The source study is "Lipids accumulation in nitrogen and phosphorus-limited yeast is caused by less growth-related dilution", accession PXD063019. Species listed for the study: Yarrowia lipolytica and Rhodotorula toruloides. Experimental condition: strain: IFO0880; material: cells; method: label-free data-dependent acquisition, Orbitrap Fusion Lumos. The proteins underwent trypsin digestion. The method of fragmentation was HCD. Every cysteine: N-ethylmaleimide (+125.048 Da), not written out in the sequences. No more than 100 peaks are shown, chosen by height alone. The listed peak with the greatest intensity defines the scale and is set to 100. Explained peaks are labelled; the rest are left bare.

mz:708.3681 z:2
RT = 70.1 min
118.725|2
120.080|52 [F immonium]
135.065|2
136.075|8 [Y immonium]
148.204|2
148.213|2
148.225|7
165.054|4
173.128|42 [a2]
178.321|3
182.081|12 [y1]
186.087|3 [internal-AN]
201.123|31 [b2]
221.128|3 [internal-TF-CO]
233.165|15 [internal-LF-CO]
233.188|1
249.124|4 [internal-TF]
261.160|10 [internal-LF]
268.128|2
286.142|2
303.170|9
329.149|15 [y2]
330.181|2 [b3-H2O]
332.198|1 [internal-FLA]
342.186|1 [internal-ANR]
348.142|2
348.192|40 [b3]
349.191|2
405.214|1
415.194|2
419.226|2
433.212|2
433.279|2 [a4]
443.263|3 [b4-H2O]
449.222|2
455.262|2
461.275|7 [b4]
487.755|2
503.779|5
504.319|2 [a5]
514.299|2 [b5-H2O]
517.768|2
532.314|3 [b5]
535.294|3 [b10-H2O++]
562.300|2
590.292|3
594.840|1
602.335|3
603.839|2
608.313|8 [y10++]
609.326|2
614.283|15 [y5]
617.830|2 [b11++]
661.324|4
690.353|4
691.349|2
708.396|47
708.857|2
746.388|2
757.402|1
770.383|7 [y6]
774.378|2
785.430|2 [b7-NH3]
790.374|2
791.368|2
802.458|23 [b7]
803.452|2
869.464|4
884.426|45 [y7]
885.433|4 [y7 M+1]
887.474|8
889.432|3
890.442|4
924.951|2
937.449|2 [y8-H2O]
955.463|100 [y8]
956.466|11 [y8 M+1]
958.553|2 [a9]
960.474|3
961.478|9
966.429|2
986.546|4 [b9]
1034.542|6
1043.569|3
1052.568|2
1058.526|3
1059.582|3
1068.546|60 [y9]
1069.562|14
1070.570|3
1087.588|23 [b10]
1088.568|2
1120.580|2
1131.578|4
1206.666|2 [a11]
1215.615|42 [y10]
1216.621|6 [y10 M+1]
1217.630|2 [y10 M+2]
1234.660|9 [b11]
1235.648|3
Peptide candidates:
- SLFLANRPSTFY [firm]
Modified residues: none
Theoretical neutral mass: 1414.7245 Da
Mass error: -2.0 ppm